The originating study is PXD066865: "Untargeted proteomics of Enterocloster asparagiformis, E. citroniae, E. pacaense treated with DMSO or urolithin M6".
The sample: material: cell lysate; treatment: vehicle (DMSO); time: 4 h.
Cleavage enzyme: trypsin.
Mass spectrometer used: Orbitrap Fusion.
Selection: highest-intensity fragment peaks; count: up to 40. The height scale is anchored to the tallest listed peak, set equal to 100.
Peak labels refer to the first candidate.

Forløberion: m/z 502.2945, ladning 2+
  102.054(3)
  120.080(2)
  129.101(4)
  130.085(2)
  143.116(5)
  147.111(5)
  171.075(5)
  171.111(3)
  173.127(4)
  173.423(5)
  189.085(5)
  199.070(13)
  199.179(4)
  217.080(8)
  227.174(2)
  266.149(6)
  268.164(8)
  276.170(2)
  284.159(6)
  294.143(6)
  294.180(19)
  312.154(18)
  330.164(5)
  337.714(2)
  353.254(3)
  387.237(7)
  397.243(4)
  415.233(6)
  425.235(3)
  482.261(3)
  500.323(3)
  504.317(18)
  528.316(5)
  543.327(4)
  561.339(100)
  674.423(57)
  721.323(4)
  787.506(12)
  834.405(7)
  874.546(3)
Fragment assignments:
mz,ion
147.111,y1 +K
294.180,y2 +F
504.317,y4 +PL
561.339,y5 +G
674.423,y6 +L
337.714,y6++
787.506,y7 +I
874.546,y8 +S
217.080,b2 +ES
330.164,b3 +I
129.101,y1-H2O
130.085,y1-NH3
276.170,y2-H2O
199.070,b2-H2O
312.154,b3-H2O
425.235,b4-H2O
482.261,b5-H2O
102.054,a1
189.085,a2
143.116,int. LG-CO
171.111,int. LG
199.179,int. IL-CO
227.174,int. IL
268.164,int. LGP
415.233,int. GPLF
120.080,imm. F
Rank 1: ESILGPLFK 99%
Modified residues: none
Calculated monoisotopic mass: 1002.5750 Da
Bond coverage: 7 of 8